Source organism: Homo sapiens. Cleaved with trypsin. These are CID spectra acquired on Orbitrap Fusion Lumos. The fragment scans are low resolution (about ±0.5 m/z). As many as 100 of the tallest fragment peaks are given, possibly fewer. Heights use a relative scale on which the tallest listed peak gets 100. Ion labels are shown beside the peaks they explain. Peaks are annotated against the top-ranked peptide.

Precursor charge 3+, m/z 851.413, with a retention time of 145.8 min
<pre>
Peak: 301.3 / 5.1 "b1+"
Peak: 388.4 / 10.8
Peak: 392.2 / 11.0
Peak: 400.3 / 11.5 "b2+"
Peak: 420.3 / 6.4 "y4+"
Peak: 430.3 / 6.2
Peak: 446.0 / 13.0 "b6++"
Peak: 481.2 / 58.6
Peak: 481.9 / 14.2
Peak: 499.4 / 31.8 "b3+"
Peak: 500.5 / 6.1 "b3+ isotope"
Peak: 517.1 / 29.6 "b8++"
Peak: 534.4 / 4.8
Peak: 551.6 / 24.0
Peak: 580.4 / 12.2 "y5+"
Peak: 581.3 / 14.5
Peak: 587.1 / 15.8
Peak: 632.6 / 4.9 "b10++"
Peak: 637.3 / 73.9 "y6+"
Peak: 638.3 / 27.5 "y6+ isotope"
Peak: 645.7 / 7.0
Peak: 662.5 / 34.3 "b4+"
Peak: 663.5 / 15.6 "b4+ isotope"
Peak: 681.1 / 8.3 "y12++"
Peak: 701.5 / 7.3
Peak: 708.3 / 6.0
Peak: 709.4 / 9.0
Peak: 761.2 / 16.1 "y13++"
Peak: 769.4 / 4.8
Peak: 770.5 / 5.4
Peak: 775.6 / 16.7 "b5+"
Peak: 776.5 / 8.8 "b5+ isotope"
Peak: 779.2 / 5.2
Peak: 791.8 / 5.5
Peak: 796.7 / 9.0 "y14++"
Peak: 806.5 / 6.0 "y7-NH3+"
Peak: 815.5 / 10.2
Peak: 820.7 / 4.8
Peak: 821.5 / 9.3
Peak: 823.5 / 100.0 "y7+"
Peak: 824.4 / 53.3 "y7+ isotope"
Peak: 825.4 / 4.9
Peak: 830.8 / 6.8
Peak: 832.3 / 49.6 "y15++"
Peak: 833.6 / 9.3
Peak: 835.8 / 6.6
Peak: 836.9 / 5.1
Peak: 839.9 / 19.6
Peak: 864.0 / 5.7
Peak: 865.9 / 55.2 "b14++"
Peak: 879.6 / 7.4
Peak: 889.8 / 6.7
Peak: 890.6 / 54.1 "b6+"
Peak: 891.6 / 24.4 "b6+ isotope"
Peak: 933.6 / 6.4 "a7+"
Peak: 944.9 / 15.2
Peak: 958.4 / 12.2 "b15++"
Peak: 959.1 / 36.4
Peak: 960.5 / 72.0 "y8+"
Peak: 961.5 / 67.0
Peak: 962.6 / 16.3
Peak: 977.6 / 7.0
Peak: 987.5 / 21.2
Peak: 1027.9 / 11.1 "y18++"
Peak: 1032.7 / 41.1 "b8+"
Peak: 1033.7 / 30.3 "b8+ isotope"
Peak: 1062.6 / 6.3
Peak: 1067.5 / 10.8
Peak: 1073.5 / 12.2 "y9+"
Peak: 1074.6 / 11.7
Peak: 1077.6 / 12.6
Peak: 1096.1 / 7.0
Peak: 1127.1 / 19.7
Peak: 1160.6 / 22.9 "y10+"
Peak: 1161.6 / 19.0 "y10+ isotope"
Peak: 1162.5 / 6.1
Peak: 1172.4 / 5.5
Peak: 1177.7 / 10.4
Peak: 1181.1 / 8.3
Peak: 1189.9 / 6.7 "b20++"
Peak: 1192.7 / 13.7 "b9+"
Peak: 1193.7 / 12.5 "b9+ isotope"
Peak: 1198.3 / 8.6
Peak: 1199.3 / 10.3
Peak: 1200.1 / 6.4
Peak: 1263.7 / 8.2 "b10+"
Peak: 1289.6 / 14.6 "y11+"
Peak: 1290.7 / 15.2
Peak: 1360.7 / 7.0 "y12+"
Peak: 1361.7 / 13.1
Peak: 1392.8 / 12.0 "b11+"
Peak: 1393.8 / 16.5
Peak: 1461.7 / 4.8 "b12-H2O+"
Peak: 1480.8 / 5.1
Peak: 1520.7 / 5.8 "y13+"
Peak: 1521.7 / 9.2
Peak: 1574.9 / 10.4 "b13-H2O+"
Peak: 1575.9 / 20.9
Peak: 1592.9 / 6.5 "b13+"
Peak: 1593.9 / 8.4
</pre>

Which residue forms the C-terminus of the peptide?
Arginine, written R.

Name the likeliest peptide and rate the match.
[TMT6plex]-AVVYLDAAC[Carbamidomethyl]AESLHWGC[Carbamidomethyl]GSTR
Confidence in the match: 99%

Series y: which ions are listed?
y4, y5, y6, y7, y8, y9, y10, y11, y12, y13, y14, y15 and y18.

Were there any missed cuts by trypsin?
There are none.

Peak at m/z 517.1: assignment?
The peak at m/z 517.1 is assigned to b8++, which represents the first 8 residues (AVVYLDAA), charge 2+.

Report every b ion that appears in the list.
b1, b2, b3, b4, b5, b6, b8, b9, b10, b11, b13, b14, b15 and b20.